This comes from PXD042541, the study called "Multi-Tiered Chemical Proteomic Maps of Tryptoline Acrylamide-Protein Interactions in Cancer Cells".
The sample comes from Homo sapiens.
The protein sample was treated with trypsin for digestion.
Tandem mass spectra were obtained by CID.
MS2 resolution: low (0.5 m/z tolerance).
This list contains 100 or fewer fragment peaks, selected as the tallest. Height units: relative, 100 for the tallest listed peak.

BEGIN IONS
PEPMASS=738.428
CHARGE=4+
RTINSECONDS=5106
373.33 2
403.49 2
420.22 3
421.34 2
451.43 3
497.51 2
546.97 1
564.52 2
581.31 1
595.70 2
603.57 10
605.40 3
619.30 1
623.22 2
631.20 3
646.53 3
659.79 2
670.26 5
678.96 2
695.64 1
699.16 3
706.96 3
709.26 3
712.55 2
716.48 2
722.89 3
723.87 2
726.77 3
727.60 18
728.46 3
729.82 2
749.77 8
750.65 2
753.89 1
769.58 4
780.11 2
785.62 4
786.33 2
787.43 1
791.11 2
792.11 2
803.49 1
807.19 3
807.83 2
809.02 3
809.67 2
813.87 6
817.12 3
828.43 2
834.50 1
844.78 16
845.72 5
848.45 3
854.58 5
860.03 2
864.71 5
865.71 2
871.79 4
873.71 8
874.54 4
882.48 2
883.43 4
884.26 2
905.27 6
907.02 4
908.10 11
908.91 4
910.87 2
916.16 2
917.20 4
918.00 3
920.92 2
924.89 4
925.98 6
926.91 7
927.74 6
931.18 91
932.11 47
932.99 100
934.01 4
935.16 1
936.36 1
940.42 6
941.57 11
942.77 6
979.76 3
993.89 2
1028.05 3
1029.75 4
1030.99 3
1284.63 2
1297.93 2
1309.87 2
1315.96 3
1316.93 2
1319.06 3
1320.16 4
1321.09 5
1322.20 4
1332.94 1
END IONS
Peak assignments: y8++ = 603.57 | y16+++ = 844.78 | b1 +(tmtpro)-D = 420.22 | b3 +LI = 646.53 | b7++ = 727.60 | b8++ +Y = 809.02 | b9++ +E = 873.71
Call: (tmtpro)-DLIMK(tmtpro)EDYELVSTK(tmtpro)PTR - 99%
Chemical formula: C113[13C]21H223N25[15N]6O39S | Theoretical neutral mass: 2949.6667 Da | Share of listed intensity explained: 11% | Bond coverage: 5 of 16 | Protein: Receptor-interacting serine/threonine-protein kinase 2 (RIPK2, O43353) | Protein's organism: Homo sapiens | Measured neutral mass: 2949.683 Da | Order not fixed by the main ion series: M4-D7, L10-R17